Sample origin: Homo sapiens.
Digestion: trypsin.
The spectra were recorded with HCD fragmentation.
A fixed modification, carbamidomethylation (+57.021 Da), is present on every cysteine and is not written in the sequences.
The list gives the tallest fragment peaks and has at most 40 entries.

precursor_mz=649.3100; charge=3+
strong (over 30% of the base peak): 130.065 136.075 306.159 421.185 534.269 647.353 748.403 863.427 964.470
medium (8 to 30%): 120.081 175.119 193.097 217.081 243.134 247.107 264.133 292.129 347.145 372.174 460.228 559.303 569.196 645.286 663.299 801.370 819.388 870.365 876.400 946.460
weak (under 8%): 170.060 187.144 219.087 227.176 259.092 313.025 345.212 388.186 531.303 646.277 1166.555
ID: QYLEEVGYTDTILDMR
Match probability: 99%
Modified residues: none | Molecular formula: C85H132N20O30S | Precursor mass error: -2.9 ppm | Intensity explained: 71% | Protein match: Striatin-4 (STRN4, Q9NRL3) | Protein positions: 180-195 | Precursor neutral mass: 1944.908 Da
Fragment annotation: immonium Y (136.075) | y1 (175.119) | int(TD) (217.081) | int(IL) (227.176) | int(LE) (243.134) | int(EE) (259.092) | a2 (264.133) | b2 (292.129) | y2 (306.159) | int(LEE) (372.174) | b3-NH3 (388.186) | y3 (421.185) | y4 (534.269) | b5-H2O (645.286) | b5-NH3 (646.277) | y5 (647.353) | b5 (663.299) | y6 (748.403) | b7-H2O (801.370) | b7 (819.388) | y7 (863.427) | y8-H2O (946.460) | y8 (964.470) | y10-H2O (1166.555)